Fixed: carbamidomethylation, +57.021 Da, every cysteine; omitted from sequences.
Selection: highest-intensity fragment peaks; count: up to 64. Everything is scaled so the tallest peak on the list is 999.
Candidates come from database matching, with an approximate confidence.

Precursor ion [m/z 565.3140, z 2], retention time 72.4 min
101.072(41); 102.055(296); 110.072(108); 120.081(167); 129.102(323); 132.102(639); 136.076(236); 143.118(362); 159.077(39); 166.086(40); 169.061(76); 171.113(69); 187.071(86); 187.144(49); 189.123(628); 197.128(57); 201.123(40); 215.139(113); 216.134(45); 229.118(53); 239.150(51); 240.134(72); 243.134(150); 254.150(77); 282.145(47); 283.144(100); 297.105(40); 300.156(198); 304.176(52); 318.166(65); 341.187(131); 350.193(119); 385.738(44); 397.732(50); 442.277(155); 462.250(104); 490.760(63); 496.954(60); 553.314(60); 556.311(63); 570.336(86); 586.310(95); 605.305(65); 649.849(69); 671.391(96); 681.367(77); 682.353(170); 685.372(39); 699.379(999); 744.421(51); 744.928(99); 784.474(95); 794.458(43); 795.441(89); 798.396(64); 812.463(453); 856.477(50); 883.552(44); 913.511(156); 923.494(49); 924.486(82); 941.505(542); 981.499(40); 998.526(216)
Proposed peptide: QARTIEIEGL
Confidence: 99%
Mods: none
Molecular formula: C48H84N14O17
Precursor error: -0.4 ppm
Explained intensity: 70%
Cleavages seen: 5 of 9
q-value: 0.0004
Precursor neutral mass: 1128.613 Da
Peak identities: a1 = 101.072 | Imm-E = 102.055 | y1 = 132.102 | internal-EG-CO = 159.077 | internal-EG-H2O = 169.061 | y2-H2O = 171.113 | internal-EG = 187.071 | internal-TI-CO = 187.144 | y2 = 189.123 | internal-TI-H2O = 197.128 | internal-TI = 215.139 | internal-IE = 243.134 | y3-H2O = 300.156 | y3 = 318.166 | b6-H2O(2+) = 341.187 | b6(2+) = 350.193 | b7-H2O(2+) = 397.732 | internal-ARTI = 442.277 | b8-H2O(2+) = 462.250 | b9-H2O(2+) = 490.760 | b5-NH3 = 553.314 | precursor-H2O(2+) = 556.311 | b5 = 570.336 | b6-H2O = 681.367 | b6-NH3 = 682.353 | b6 = 699.379 | b7-H2O = 794.458 | b7-NH3 = 795.441 | b7 = 812.463 | a8 = 913.511 | b8-H2O = 923.494 | b8-NH3 = 924.486 | b8 = 941.505 | b9-NH3 = 981.499 | b9 = 998.526

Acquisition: The material is from Homo sapiens. Conditions of this sample: material: prefrontal cortex, sarkosyl-insoluble filament extract; clinical group: FTLD-TDP type C; extract: sarkosyl-insoluble, chymotrypsin digest; fraction: 3. The protein sample was treated with chymotrypsin for digestion. Peptides were fragmented with HCD and the spectra were recorded on Q Exactive Plus.